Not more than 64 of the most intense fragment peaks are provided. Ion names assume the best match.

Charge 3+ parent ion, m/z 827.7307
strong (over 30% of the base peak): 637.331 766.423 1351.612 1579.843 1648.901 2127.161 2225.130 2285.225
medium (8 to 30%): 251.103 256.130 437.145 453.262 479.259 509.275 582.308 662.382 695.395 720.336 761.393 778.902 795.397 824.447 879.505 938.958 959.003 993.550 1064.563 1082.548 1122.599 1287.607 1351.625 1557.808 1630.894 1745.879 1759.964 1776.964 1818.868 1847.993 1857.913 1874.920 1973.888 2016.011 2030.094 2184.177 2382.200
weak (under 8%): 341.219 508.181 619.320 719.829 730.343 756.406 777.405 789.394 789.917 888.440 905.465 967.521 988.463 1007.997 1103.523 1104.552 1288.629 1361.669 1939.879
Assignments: {"453.262": "y4", "582.308": "y5 +E", "695.395": "y6 +I", "766.423": "y7 +A", "879.505": "y8 +L", "993.550": "y9 +N", "1122.599": "y10 +E", "1874.920": "y16", "256.130": "b3 +TGP", "1648.901": "y15-H3PO4", "1776.964": "y16-H3PO4", "1857.913": "y16-NH3", "1847.993": "y17-H3PO4", "1007.997": "y18-H3PO4^2+", "1064.563": "y19-H3PO4^2+", "2225.130": "y20-H3PO4", "509.275": "b6-H3PO4", "637.331": "b7-H3PO4"}
Putative peptide: TGPLS(ph)AQPS(ph)VEK(+4)ENLAIESQSK(+4) - very high, 98%
PTMs: phosphorylation on S5, phosphorylation on S9, a SILAC label on K12 and a SILAC label on K22; Chemical formula: C98H159[2H]8N27O43P2; Theoretical neutral mass: 2480.1688 Da; Mass error: +0.6 ppm; Intensity explained: 36%; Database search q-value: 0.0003; Source protein: Centromere protein U (CENPU, Q71F23); Order taken from the database: T1-P3, L4-A6, Q7-K12, S19-K22

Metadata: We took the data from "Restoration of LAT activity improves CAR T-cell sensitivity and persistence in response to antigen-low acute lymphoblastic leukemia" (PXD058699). The sample was sourced from Homo sapiens. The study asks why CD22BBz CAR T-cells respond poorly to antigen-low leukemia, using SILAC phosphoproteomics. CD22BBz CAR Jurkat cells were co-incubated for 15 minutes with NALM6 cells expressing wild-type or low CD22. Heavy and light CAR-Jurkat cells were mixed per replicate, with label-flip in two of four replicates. Proteins were cut into peptides with trypsin. Instrument: Q Exactive HF-X. Fragment peaks have been charge-reduced to 1+ wherever their charge could be determined.